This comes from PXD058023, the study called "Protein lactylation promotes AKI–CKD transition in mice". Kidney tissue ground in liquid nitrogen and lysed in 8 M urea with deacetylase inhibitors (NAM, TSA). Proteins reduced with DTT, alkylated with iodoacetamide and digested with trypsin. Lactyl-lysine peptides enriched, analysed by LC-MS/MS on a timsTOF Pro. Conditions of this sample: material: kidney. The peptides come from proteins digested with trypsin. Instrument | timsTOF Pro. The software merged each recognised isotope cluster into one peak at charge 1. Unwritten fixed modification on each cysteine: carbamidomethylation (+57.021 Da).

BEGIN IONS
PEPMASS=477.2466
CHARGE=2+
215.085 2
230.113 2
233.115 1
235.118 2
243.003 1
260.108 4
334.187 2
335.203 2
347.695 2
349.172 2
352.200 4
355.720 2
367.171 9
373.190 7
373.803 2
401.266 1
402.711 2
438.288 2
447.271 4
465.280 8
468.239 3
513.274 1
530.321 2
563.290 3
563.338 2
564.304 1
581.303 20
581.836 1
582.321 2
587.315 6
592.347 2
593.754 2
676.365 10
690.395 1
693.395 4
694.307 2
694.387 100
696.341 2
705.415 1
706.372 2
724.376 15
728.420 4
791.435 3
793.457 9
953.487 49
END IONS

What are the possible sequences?
- CVIK(+86.04)HPN (prob. 0.90)

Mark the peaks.
230.113 is y2 | 235.118 is int. HP | 260.108 is b2 | 347.695 is y5^2+ | 352.200 is int. K(+86.04)H | 367.171 is y3 | 373.190 is b3 | 402.711 is b6-NH3^2+ | 465.280 is int. IK(+86.04)H | 468.239 is p-H2O^2+ | 563.290 is y4-H2O | 581.303 is y4 | 587.315 is b4 | 694.387 is y5 | 706.372 is b5-H2O | 724.376 is b5 | 793.457 is y6 | 953.487 is p

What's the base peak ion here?
What appears at m/z 694.387 is y5, namely the last 5 residues (IKHPN), charge 1+.